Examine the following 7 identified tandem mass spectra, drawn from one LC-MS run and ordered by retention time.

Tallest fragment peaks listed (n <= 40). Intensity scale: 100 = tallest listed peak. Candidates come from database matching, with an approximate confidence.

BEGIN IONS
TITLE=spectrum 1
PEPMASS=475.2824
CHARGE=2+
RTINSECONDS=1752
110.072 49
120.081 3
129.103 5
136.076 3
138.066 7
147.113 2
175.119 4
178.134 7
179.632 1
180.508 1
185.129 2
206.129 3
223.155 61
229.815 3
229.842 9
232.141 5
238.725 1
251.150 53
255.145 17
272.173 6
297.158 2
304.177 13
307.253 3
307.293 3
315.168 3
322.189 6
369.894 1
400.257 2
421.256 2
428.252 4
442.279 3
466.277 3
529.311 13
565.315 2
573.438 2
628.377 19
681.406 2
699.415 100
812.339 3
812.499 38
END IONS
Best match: HLAVSGIPR - 0.99
PTMs: none
Labelled peaks:
110.072 imm H
175.119 y1
185.129 int(LA)
223.155 a2
251.150 b2
255.145 y2-NH3
272.173 y2
304.177 b3-H2O
315.168 int(AVSG)
322.189 b3
421.256 b4
442.279 y4
466.277 p-H2O^2+
529.311 y5
565.315 b6
628.377 y6
681.406 y7-H2O
699.415 y7
812.499 y8

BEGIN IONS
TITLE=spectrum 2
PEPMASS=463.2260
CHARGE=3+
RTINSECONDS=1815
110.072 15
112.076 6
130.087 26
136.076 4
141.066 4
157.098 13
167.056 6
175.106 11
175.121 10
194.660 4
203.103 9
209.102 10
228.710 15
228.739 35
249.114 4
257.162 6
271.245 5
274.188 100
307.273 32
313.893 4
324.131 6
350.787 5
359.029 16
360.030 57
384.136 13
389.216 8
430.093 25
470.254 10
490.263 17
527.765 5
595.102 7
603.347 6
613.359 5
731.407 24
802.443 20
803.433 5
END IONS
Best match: TTMDHAGAITDVR - 0.99
PTMs: none
Labelled peaks:
110.072 imm H
175.106 a2
175.121 y1
203.103 b2
209.102 int(HA)
257.162 y2-NH3
274.188 y2
324.131 int(DHA)
384.136 int(MDH)
389.216 y3
470.254 y9^2+
490.263 y4
527.765 y10^2+
603.347 y5
731.407 y7
802.443 y8

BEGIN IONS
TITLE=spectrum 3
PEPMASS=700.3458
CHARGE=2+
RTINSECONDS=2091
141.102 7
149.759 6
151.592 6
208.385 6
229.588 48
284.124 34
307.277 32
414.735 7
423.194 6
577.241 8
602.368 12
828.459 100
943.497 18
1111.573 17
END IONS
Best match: SSNPADPESVVAAR - 0.90
PTMs: none
Labelled peaks:
284.124 int(PAD)
414.735 y8^2+
602.368 y6
828.459 y8
943.497 y9
1111.573 y11

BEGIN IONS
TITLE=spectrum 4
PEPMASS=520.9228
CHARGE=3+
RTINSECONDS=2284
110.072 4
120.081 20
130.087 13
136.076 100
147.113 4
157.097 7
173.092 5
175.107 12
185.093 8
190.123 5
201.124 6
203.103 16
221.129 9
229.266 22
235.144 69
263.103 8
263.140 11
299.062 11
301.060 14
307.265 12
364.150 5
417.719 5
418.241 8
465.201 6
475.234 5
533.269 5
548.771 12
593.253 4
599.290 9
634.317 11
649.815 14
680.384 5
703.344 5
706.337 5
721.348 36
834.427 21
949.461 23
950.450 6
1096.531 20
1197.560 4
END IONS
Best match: YVTTFDLSTDRDK - 0.99
PTMs: none
Labelled peaks:
120.081 imm F
130.087 y1-NH3
136.076 imm Y
147.113 y1
175.107 int(TT-CO)
185.093 int(TT-H2O)
201.124 int(VT)
203.103 int(TT)
235.144 a2
263.103 int(FD)
263.140 b2
364.150 int(TFD)
417.719 y7^2+
418.241 y3
465.201 int(TTFD)
475.234 y8^2+
533.269 y4
548.771 y9^2+
599.290 y10^2+
634.317 y5
649.815 y11^2+
703.344 y6-H2O
721.348 y6
834.427 y7
949.461 y8
1096.531 y9

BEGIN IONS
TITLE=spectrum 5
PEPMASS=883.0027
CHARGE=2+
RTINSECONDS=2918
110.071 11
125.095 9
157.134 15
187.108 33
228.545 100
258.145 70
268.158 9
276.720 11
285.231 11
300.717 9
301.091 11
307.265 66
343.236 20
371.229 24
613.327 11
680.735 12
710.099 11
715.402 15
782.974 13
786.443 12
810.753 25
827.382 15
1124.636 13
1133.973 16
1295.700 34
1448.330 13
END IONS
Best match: SVAIVGGGPAGLAAAAQLNK - 0.90
PTMs: none
Labelled peaks:
187.108 b2
258.145 b3
371.229 b4
715.402 y7
786.443 y8
1124.636 y12
1295.700 y15

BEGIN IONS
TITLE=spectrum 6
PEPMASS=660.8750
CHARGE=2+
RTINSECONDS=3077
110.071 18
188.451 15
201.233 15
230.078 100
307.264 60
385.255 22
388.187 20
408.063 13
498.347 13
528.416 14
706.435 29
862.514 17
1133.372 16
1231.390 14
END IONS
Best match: [Gln->pyro-Glu]-QYLAGVAHLPLR - 0.90
PTMs: cyclisation to pyroglutamate on the N-terminus
Labelled peaks:
110.071 imm H
385.255 y3
388.187 b3
498.347 y4
706.435 y6
862.514 y8

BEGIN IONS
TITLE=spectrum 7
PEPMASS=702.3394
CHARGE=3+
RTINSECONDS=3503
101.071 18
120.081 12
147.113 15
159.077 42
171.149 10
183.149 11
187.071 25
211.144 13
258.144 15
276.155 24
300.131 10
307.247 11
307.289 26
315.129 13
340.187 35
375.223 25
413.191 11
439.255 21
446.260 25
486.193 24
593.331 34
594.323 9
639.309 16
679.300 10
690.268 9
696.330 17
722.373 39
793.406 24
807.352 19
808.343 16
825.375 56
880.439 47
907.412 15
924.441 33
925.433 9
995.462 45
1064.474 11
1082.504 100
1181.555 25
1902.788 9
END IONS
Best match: DAQGNPLEVVSDSAEFAVEK - 0.99
PTMs: none
Labelled peaks:
101.071 imm Q
120.081 imm F
147.113 y1
159.077 a2
183.149 int(PL-CO)
187.071 b2
211.144 int(PL)
258.144 y2-H2O
276.155 y2
300.131 int(QGN)
315.129 b3
340.187 int(PLE)
375.223 y3
439.255 int(PLEV)
446.260 y4
486.193 b5
593.331 y5
679.300 b7-NH3
696.330 b7
722.373 y6
793.406 y7
808.343 b8-NH3
825.375 b8
880.439 y8
907.412 b9-NH3
924.441 b9
995.462 y9
1082.504 y10

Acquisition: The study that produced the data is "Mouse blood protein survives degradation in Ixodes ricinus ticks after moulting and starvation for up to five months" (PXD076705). The sample comes from Ixodes ricinus. Cleavage enzyme: trypsin. The instrument was Q Exactive HF, and the fragmentation method was HCD.